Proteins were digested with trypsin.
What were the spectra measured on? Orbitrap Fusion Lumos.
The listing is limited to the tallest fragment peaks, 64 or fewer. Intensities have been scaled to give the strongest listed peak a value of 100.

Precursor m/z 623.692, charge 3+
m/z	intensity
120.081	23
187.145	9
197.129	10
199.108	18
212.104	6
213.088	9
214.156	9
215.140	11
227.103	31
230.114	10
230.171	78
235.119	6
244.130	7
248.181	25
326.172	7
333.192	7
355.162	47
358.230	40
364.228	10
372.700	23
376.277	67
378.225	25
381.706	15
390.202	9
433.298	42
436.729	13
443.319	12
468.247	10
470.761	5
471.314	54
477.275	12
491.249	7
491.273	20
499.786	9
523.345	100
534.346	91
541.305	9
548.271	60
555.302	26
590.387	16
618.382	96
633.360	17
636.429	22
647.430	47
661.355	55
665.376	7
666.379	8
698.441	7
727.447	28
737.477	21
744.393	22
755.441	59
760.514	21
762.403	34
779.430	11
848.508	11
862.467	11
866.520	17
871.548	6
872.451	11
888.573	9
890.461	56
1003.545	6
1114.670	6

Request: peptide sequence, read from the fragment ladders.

With a charge of 3+, the precursor at m/z 623.692 amounts to 1868.054 Da as a neutral molecule.

For the y series, read from the C-terminus and start from water plus a proton (19.018):
y1 376.277: +357.259 = K(+229.16)
y2 523.345: +147.068 = F
y3 636.429: +113.084 = L/I
y4 737.477: +101.048 = T
y5 866.520: +129.043 = E
From the last y ion to the whole peptide (MH+): 1002.54 = a stretch of undetermined residues

Reading the b ions from the N-terminus, with a proton (1.007) as the start:
b1 390.202: +389.195 = C(+57.02) with the terminal +229.16
b2 491.249: +101.047 = T
b3 548.271: +57.022 = G
b4 661.355: +113.084 = L/I
b5 762.403: +101.048 = T
b6 890.461: +128.058 = Q
b7 1003.545: +113.084 = L/I

(+229.16)-C(+57.02)TGLTQIETLFK(+229.16) matches; calculated mass 1868.048 Da. Note that the steps do not separate L from I.

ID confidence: 99%
Identified fragments:
* 120.081 = immonium F
* 230.171 = cleaved tag
* 376.277 = y1
* 390.202 = b1
* 491.249 = b2
* 523.345 = y2
* 548.271 = b3
* 633.360 = a4
* 636.429 = y3
* 661.355 = b4
* 737.477 = y4
* 744.393 = b5-H2O
* 762.403 = b5
* 848.508 = y5-H2O
* 862.467 = a6
* 866.520 = y5
* 872.451 = b6-H2O
* 890.461 = b6
* 1003.545 = b7